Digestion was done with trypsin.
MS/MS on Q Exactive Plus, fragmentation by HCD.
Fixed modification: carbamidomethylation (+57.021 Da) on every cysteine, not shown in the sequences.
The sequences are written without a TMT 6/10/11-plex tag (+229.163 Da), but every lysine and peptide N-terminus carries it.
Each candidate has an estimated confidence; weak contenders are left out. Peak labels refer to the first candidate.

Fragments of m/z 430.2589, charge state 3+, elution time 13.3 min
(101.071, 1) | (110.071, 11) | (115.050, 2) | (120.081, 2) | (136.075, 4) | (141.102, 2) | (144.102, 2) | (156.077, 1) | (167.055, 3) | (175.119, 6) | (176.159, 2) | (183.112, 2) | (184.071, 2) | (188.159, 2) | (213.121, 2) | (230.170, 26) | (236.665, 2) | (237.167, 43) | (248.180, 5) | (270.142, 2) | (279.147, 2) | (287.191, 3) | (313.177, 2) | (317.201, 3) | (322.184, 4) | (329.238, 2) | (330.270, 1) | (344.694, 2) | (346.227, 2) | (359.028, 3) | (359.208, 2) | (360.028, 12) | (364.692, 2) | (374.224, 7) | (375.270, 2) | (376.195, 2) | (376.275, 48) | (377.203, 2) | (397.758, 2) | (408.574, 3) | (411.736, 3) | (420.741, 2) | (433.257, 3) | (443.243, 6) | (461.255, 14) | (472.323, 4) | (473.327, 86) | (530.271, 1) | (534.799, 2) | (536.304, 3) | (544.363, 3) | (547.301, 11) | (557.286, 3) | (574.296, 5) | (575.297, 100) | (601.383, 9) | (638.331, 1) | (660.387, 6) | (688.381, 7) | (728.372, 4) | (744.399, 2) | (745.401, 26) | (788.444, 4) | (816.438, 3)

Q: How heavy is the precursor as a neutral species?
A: 1287.755 Da = 3 × (m/z − 1.00728).

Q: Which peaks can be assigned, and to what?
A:
intact tag 230.170
y2²⁺ 237.167
b1 287.191
a2 346.227
b2 374.224
y1 376.275
a3 433.257
b3-H2O 443.243
b3 461.255
y2 473.327
y3 544.363
a4 547.301
b4-H2O 557.286
b4 575.297
y4 601.383
a5 660.387
b5 688.381
b6-NH3 728.372
b6 745.401
a7 788.444
b7 816.438

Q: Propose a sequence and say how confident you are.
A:
- GSSNLGAPK (prob. 99%)

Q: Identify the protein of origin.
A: RAS protein activator like 3 (RASAL3, A0A8V0XAM2), residues 84 to 92 (not unique: other genes encoding it, 1).